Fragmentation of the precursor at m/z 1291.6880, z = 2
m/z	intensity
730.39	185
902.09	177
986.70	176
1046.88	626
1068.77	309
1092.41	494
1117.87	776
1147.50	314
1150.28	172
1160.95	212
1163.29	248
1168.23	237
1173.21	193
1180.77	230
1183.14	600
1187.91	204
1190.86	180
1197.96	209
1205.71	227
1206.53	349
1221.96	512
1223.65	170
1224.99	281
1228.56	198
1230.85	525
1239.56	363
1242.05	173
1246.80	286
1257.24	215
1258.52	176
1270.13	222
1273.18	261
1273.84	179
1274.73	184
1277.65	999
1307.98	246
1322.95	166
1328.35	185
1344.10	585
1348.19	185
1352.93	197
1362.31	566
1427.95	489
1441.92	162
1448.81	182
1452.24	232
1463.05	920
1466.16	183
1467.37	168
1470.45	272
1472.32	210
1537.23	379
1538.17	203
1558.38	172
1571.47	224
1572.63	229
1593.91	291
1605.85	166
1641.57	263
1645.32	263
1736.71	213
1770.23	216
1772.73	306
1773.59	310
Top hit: AIEVSALAQDLQILAGGDLTEIGER, probability 0.60; alternatively something else, probability 0.40
Annotated peaks:
730.39	185	n/a
902.09	177	n/a
986.70	176	n/a
1046.88	626	y(10)
1068.77	309	n/a
1092.41	494	n/a
1117.87	776	y(11)
1147.50	314	n/a
1150.28	172	n/a
1160.95	212	n/a
1163.29	248	n/a
1168.23	237	n/a
1173.21	193	n/a
1180.77	230	n/a
1183.14	600	n/a
1187.91	204	n/a
1190.86	180	n/a
1197.96	209	n/a
1205.71	227	n/a
1206.53	349	n/a
1221.96	512	b(12)-H2O
1223.65	170	n/a
1224.99	281	n/a
1228.56	198	n/a
1230.85	525	y(12)
1239.56	363	n/a
1242.05	173	n/a
1246.80	286	n/a
1257.24	215	n/a
1258.52	176	n/a
1270.13	222	n/a
1273.18	261	n/a
1273.84	179	n/a
1274.73	184	n/a
1277.65	999	n/a
1307.98	246	n/a
1322.95	166	n/a
1328.35	185	n/a
1344.10	585	y(13)
1348.19	185	n/a
1352.93	197	b(13)
1362.31	566	n/a
1427.95	489	n/a
1441.92	162	n/a
1448.81	182	n/a
1452.24	232	n/a
1463.05	920	n/a
1466.16	183	b(14)
1467.37	168	n/a
1470.45	272	n/a
1472.32	210	n/a
1537.23	379	b(15)
1538.17	203	b(15) iso1
1558.38	172	n/a
1571.47	224	n/a
1572.63	229	n/a
1593.91	291	n/a
1605.85	166	n/a
1641.57	263	n/a
1645.32	263	n/a
1736.71	213	n/a
1770.23	216	n/a
1772.73	306	n/a
1773.59	310	n/a

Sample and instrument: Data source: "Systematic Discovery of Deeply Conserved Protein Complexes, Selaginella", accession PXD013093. The sample analysed here came from Selaginella moellendorffii. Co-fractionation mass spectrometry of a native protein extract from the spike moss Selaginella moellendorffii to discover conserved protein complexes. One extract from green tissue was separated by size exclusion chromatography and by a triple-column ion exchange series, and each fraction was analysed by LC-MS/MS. The sample: run type: fraction series; material: green tissue; extract: native protein extract, size exclusion chromatography; fraction: SEC fraction 05. Cleaved with trypsin. Recorded on Orbitrap Fusion Lumos. Fragment masses are of low resolution, good to about 0.5 m/z.